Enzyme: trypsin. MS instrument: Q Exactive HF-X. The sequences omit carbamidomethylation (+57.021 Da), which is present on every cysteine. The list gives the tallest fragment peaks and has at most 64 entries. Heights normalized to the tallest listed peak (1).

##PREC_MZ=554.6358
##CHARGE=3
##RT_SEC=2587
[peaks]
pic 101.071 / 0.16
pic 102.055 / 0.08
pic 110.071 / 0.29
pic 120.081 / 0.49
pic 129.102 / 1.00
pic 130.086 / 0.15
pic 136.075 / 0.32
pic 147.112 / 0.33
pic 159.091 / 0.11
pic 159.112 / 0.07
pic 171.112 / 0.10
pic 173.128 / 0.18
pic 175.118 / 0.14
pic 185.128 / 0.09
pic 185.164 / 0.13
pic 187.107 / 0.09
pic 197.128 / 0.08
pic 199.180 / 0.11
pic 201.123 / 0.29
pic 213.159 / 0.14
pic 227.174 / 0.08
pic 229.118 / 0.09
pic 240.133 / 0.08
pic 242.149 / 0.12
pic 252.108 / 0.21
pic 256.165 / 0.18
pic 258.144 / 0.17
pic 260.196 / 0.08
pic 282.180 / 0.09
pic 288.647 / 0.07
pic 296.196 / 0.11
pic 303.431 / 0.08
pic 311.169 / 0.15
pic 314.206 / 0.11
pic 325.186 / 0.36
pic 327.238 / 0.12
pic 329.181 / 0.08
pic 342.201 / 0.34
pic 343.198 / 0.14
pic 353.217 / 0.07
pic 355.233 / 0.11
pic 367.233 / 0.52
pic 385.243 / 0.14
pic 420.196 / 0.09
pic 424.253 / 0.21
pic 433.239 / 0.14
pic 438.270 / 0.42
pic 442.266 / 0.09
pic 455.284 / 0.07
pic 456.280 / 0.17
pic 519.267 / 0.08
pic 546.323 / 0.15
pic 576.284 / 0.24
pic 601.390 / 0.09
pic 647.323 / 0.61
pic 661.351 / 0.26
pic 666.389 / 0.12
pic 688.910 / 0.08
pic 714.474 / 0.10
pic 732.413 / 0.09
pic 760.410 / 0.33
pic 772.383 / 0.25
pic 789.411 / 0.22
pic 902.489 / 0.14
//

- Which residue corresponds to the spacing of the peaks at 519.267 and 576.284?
  A gap of 57.017 fits glycine (G), residue mass 57.021.

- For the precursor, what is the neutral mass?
  1660.886 Da, where the mass equals 3 times (m/z − 1.00728).

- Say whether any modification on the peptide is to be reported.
  None.

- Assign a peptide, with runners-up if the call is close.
  - HNPAVGALLQDLGTQK: 99%

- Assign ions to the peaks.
  imm. Q 101.071
imm. H 110.071
y1-H2O 129.102
y1-NH3 130.086
y1 147.112
internal-GAL 242.149
b2 252.108
y2-NH3 258.144
b6++ 288.647
internal-PAVG 325.186
internal-LLQ 355.233
b4 420.196
y4 433.239
b5 519.267
y5 546.323
b6 576.284
b7 647.323
y6 661.351
a8 732.413
b8 760.410
y7-NH3 772.383
y7 789.411
y8 902.489

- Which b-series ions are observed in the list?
  b2, b4, b5, b6, b7 and b8.

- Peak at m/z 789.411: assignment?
  Identity of m/z 789.411: y7 - the last 7 residues (QDLGTQK), charge 1+.

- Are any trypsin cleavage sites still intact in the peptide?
  No, none.